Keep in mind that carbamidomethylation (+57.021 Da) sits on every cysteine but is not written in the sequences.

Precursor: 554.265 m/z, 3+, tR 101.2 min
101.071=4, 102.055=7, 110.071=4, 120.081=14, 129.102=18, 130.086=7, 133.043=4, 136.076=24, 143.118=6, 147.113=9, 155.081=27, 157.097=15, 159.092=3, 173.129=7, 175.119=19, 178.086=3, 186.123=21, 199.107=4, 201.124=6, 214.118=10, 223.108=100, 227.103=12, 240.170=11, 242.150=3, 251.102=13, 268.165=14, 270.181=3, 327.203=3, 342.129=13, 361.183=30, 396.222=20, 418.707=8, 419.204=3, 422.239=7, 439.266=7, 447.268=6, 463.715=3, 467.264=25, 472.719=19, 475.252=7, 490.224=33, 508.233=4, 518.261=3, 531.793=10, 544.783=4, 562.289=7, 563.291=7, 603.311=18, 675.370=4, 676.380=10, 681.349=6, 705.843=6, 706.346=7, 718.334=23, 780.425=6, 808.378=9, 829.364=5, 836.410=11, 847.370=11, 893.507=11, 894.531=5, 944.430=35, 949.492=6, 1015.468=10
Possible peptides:
1. SYPGIQAPEDLEGER | 99%
Monoisotopic mass: 1659.7740 Da
Bonds covered: 10 of 14
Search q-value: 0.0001
Marked peaks:
223.108 → a(2)
944.430 → y(8)
490.224 → y(4)
361.183 → y(3)
155.081 → int(PG)
467.264 → int(PGIQA)
136.076 → Imm-Y
718.334 → y(6)
396.222 → int(PGIQ)
472.719 → y(8)^2
175.119 → y(1)
603.311 → y(5)
268.165 → int(PGI)
342.129 → int(PED)
251.102 → b(2)
227.103 → int(PE)
847.370 → y(7)
1015.468 → y(9)
706.346 → y(13)^2 isotope
102.055 → Imm-E
705.843 → y(13)^2
829.364 → y(7)-H2O
199.107 → int(PE-CO)
101.071 → Imm-Q
508.233 → y(9)^2
242.150 → int(IQ)
518.261 → b(5)
463.715 → y(8)-H2O^2

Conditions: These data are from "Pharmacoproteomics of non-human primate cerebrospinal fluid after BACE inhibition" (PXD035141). Sample from Macaca mulatta. Sample conditions: material: cerebrospinal fluid. Cleavage enzyme: trypsin. The spectra come from Q Exactive, and fragmentation was by HCD.